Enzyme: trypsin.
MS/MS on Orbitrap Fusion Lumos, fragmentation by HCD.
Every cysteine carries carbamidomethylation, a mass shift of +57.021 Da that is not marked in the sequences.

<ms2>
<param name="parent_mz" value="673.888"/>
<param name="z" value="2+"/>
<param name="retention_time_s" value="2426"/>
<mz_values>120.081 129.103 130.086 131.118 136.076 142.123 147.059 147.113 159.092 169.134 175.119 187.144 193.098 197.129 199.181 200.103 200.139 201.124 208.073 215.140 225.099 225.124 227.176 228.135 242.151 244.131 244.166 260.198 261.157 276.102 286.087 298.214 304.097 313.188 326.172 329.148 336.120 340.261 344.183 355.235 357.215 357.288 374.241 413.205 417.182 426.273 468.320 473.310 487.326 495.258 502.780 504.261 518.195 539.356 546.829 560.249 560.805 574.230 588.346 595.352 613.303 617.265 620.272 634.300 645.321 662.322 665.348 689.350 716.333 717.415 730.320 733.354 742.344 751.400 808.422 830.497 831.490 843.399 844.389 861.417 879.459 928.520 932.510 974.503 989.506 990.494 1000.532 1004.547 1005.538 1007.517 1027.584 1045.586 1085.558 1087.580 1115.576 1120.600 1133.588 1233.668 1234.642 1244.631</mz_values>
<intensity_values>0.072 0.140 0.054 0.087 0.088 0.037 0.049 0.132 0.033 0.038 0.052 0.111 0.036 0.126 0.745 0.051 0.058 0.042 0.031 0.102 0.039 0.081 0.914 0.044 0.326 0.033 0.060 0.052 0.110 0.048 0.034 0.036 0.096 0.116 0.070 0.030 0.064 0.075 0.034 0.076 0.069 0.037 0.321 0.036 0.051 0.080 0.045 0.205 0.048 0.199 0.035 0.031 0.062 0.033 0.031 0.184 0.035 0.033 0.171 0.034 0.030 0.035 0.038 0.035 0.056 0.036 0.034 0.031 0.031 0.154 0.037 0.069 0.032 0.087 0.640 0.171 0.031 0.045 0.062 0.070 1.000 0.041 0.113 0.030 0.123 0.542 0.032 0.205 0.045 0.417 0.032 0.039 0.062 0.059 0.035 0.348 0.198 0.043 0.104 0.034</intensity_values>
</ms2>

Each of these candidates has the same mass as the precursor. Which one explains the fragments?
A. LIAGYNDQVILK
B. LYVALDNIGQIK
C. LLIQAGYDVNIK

Pick C, LLIQAGYDVNIK. b and y ion matches: 10 for A, 4 for B and 16 for C.

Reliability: 99%
Ions assigned: 879.459 -> y8; 227.176 -> b2; 199.181 -> a2; 808.422 -> y7; 990.494 -> y9-NH3; 1007.517 -> y9; 1120.600 -> y10; 242.151 -> internal IQ; 374.241 -> y3; 473.310 -> y4; 495.258 -> y9-H2O^2; 129.103 -> y1-H2O; 147.113 -> y1; 989.506 -> y9-H2O; 313.188 -> internal IQA; 136.076 -> imm(Y); 751.400 -> y6; 426.273 -> internal LIQA; 355.235 -> internal LIQ; 340.261 -> b3; 357.215 -> y3-NH3; 336.120 -> internal GYD; 1087.580 -> b10; 200.139 -> internal NI-CO; 130.086 -> y1-NH3; 260.198 -> y2; 200.103 -> internal QA; 468.320 -> b4; 228.135 -> internal NI; 560.805 -> y10^2; 539.356 -> b5; 504.261 -> y9^2; 329.148 -> internal DVN